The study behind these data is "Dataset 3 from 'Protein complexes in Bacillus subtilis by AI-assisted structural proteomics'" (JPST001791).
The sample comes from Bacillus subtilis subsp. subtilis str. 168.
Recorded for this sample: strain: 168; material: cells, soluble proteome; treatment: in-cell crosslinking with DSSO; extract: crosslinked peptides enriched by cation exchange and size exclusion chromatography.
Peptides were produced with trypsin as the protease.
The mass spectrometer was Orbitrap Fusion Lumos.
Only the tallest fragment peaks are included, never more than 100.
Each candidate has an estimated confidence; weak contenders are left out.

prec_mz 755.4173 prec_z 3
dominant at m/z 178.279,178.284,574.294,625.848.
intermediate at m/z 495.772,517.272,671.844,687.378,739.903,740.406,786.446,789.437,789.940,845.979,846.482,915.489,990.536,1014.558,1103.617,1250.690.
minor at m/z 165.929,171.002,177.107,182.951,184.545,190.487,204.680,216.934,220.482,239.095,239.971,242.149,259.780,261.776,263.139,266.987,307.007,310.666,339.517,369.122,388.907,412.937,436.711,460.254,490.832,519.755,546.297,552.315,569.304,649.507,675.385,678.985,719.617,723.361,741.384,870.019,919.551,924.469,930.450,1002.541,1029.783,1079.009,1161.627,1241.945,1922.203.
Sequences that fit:
1) IAIGHAGIADALFVEVLGNVER	probable
Modified residues: none
Intensity explained: 46%
Protein: ATP phosphoribosyltransferase regulatory subunit (hisZ, O34459)
Species: Bacillus subtilis
Order taken from the database: I1-D10, N19-R22
Assigned peaks:
- int(AIG), 242.149
- b(10)(2+), 460.254
- b(11)(2+), 495.772
- y(4), 517.272
- b(12)(2+), 552.315
- y(5), 574.294
- b(13)(2+), 625.848
- b(14)(2+), 675.385
- y(6), 687.378
- b(15)(2+), 739.903
- b(15)(2+) M+1, 740.406
- y(7), 786.446
- b(16)(2+), 789.437
- b(16)(2+) M+1, 789.940
- b(17)(2+), 845.979
- b(17)(2+) M+1, 846.482
- y(8), 915.489
- b(11), 990.536
- y(9), 1014.558
- b(12), 1103.617
- y(10), 1161.627
- b(13), 1250.690